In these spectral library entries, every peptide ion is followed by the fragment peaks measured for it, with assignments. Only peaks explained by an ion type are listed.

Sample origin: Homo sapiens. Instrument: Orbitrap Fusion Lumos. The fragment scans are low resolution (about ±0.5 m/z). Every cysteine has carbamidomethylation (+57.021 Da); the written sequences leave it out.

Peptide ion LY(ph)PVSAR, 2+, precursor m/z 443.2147
175.14 9 y1
246.14 4 y2
265.24 16 y5²⁺
316.17 4 y3-NH3
329.14 27 a2
333.26 12 y3
357.11 23 b2
358.12 4 b2 13C
415.21 4 y4-NH3
432.28 8 y4
512.26 5 y5-NH3
529.31 100 y5
530.27 21 y5 13C
772.40 11 y6
773.34 5 y6 13C
Probability correct: 99%

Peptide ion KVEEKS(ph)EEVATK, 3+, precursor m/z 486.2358
129.12 100 y1-H2O
147.07 26 y1
248.09 20 y2
319.26 20 y3
340.17 17 b3-NH3
373.25 32 y7-H3PO4²⁺
418.22 22 y4
422.10 10 y7²⁺
453.62 61 p-H3PO4³⁺
468.22 22 b4-H2O
471.28 11 b8-H3PO4²⁺
547.21 23 y5
548.20 11 y5 13C
614.43 33 b5
664.89 31 y11²⁺
676.38 12 y6
Probability correct: 99%